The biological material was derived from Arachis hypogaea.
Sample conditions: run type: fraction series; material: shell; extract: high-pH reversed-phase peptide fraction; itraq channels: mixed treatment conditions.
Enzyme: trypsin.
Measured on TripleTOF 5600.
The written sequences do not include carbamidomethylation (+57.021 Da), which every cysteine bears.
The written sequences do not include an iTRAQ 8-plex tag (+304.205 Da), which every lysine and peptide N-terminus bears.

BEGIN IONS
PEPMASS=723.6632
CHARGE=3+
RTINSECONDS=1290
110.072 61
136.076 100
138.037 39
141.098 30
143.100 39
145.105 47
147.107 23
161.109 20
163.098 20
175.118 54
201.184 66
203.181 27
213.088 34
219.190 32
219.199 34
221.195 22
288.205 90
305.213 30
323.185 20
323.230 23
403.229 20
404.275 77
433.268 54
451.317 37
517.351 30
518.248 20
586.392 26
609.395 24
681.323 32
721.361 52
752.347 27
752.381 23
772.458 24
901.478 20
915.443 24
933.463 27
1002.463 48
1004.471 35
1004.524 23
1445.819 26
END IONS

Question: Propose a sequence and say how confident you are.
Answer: QQCPDAYSYAYDDLR
ID confidence: 99%

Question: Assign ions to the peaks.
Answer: 136.076 Y immonium; 175.118 y1; 288.205 y2; 305.213 intact tag; 403.229 y3; 433.268 b1; 518.248 y4; 681.323 y5; 721.361 b3; 752.347 y6; 915.443 b5-H2O; 1002.463 y8; 1004.471 b6